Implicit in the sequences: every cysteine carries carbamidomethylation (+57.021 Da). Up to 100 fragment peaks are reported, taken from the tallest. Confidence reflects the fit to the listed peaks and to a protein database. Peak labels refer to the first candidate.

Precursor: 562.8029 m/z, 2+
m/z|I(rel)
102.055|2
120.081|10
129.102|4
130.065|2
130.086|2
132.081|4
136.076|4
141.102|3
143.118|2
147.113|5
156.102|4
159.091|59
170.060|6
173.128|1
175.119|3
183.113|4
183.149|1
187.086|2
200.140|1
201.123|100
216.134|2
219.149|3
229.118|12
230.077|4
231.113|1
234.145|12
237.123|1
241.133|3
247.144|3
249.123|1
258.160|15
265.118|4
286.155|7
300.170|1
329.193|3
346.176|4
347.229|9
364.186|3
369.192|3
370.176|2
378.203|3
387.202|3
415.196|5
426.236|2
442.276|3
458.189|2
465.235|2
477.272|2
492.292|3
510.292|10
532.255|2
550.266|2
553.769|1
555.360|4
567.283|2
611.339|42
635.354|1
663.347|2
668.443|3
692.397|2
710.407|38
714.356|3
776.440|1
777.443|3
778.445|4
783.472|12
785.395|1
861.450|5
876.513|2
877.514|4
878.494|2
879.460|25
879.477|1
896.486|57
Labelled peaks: y1-H2O 129.102, y1-NH3 130.086, imm. Y 136.076, y1 147.113, imm. W 159.091, a2 201.123, y2-H2O 216.134, b2 229.118, y2 234.145, internal TY-CO 237.123, internal WV-CO 258.160, internal TY 265.118, internal WV 286.155, internal IW 300.170, internal VTY-H2O 346.176, y3 347.229, internal VTY 364.186, internal TYL 378.203, a3 387.202, b3 415.196, internal TYLS 465.235, internal VTYL 477.272, y4 510.292, internal WVTY 550.266, y5 611.339, y6-H2O 692.397, y6 710.407, y7-NH3 879.460, y7 896.486
Top hit: DIWVTYLSK
How sure: 99%
PTMs: none; Formula: C54H81N11O15; Calculated monoisotopic mass: 1123.5914 Da; Precursor mass error: -0.1 ppm; Intensity explained: 77%; Bond coverage: 7 of 8; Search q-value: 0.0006; Neutral mass: 1123.591 Da; Residues whose order the peaks leave open: D1-I2

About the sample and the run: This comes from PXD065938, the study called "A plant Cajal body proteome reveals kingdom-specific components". The sample originates from Nicotiana benthamiana. Conditions of this sample: material: leaf nuclear fractions and isolated Cajal bodies; extract: fluorescence-activated sorted nuclei and particles, crosslink reversed; method: label-free, Orbitrap Exploris 480, top20 HCD; pooled peak list. The protease used was trypsin. Multiply charged fragments may be listed at their singly charged m/z, since the data were charge-deconvoluted.